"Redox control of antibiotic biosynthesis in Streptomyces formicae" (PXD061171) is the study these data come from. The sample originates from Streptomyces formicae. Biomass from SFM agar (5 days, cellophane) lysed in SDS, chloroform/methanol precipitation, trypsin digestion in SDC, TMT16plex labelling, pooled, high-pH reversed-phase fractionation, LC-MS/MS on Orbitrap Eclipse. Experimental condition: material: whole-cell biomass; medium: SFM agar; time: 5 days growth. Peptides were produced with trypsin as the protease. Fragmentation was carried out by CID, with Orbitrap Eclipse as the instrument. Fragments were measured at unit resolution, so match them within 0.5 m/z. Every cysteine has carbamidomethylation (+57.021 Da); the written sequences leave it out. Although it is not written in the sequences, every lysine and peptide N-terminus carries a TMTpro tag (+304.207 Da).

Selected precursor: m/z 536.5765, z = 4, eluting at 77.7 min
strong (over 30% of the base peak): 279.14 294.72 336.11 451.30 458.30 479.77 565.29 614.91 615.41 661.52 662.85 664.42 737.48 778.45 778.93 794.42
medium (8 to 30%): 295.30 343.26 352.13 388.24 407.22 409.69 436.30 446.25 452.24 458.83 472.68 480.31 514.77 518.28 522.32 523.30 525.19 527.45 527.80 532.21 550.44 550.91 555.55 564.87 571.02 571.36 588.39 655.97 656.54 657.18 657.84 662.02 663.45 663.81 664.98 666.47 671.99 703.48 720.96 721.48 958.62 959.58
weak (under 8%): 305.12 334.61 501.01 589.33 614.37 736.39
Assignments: 451.30 -> y1 | 588.39 -> y2 | 294.72 -> y2^2+ | 703.48 -> y3 | 671.99 -> y9^2+ | 514.77 -> b6^2+ | 550.44 -> b7^2+ | 664.42 -> b9^2+ | 720.96 -> b10^2+ | 778.93 -> b11^2+ | 565.29 -> b12^3+ | 458.30 -> b5^2+ or y5^2+ | 571.36 -> b2-H2O or y2-NH3 | 614.91 -> y8^2+ or b8^2+ | 532.21 -> parent-H2O^4+ | 452.24 -> y1 13C
Suggested sequence: RQVLNLAEVIDHK
Confidence in the match: 0.98
Theoretical neutral mass: 2142.2770 Da
Backbone bonds with an ion: 7 of 12
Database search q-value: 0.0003
Protein: Oxidoreductase, Gfo/Idh/MocA family (KY5_1070c, A0A291Q3J5)
Species: Streptomyces formicae